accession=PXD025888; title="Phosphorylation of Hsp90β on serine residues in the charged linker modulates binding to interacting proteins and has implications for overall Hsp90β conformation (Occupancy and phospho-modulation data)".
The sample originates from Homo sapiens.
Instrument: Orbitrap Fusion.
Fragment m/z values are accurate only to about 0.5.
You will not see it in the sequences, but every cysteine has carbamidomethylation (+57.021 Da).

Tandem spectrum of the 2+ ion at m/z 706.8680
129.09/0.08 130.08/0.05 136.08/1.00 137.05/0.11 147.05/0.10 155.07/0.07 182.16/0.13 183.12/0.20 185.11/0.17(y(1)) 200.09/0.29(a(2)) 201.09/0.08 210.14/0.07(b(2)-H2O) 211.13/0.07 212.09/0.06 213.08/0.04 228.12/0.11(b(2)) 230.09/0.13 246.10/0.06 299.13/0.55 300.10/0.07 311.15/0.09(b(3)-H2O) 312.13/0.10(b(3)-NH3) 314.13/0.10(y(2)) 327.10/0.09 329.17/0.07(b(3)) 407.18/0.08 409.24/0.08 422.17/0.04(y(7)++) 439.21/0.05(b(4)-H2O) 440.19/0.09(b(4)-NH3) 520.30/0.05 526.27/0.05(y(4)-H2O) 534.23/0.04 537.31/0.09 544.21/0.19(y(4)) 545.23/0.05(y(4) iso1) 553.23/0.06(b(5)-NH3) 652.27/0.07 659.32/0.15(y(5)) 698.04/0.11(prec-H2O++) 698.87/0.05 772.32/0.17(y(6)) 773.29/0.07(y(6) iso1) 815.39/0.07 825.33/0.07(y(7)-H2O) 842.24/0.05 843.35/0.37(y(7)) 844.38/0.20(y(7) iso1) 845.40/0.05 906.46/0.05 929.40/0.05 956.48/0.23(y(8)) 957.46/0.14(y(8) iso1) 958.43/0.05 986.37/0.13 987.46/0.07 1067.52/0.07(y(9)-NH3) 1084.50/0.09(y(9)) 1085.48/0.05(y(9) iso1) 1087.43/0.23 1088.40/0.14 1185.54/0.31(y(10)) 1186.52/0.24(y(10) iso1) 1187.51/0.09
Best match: QVTQLAIDTEER(+10)
Estimated probability: 0.99
Formula: C52[13C]6H99N13[15N]4O23 | Precursor mass error: +2.3 ppm | Share of listed intensity explained: 47% | Backbone bonds with an ion: 9 of 11 | Species: Homo sapiens